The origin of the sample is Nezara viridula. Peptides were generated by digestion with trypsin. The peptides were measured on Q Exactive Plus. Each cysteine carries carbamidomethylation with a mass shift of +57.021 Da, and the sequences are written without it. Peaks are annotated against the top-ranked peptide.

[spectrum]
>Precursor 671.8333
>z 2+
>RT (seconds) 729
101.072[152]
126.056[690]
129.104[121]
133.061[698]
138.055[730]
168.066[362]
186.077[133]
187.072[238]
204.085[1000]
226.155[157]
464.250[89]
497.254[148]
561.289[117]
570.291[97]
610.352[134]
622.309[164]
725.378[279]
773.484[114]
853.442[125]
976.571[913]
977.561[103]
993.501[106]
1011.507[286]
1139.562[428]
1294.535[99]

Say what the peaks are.
133.061	y1
226.155	b2
610.352	b6
725.378	b7
853.442	b8
1011.507	b10
1139.562	b11
570.291	b11^2+
187.072	y2-NH3
993.501	b10-H2O
497.254	b10-H2O^2+
561.289	b11-H2O^2+
101.072	Imm-Q

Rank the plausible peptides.
KPSPTVDQGTQAN (99%)

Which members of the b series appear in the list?
b2, b6, b7, b8, b10 and b11.

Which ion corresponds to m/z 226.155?
The ion observed at m/z 226.155 is b2. It represents the first 2 residues (KP), charge 1+.